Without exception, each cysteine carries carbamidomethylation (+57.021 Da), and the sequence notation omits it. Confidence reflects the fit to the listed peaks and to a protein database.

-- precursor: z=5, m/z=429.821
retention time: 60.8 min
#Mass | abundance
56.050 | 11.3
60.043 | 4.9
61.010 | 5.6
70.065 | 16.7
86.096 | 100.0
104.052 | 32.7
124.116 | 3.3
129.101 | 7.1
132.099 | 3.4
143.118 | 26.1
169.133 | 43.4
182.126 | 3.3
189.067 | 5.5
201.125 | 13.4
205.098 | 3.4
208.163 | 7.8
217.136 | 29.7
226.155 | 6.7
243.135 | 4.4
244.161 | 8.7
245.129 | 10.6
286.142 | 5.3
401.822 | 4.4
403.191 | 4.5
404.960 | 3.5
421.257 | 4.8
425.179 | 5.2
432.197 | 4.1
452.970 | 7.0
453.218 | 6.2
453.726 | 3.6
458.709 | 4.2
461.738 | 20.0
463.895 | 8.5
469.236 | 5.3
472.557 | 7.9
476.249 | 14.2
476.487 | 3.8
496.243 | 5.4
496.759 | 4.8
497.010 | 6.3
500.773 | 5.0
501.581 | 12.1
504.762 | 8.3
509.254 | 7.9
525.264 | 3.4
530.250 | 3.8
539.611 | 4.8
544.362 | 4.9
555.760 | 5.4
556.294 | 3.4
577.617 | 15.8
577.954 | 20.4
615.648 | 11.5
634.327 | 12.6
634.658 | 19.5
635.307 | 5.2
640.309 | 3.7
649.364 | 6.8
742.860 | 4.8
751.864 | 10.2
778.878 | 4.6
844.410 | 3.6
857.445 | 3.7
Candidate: IMGLDLPHGGHLSHGFMTPK 0.90
PTMs: none | Monoisotopic mass: 2144.0659 Da | Intensity explained: 54% | Cleavages seen: 9 of 19 | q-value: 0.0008 | Observed mass: 2144.069 Da | Order not shown by the fragments: I1-M2, G3-L4, H8-G10, L12-F16, M17-T18, P19-K20
Fragment ions: Imm-S (60.043), Imm-P (70.065), Imm-L/I (86.096), Imm-M (104.052), y1-18 (129.101), int. MG (189.067), a2 (217.136), y2-18 (226.155), y2 (244.161), b2 (245.129), y13(3+) (469.236), y4 (476.249), b10(2+) (496.243), y14(3+) (501.581), y9(2+) (509.254), b5 (530.250), y16(3+) (577.617), y16(3+) 13C (577.954), y18(3+) (634.327), y18(3+) 13C (634.658), y14-18(2+) (742.860), y14(2+) (751.864)

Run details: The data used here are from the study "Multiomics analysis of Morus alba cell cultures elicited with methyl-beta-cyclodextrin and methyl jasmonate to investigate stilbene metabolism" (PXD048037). The origin of the sample is Morus alba. Morus alba cell suspension cultures were elicited with methyl-beta-cyclodextrin plus methyl jasmonate to study stilbene biosynthesis. Elicited and control cultures were sampled over a time course, and label-free proteomics was run at 24, 48 and 72 hours alongside RNA-seq used to reannotate the genome. Sample details: material: suspension culture cells; extract: total protein, phenol extraction, tryptic digest. Digestion: trypsin. Acquired on 6550 iFunnel Q-TOF LC/MS with CID.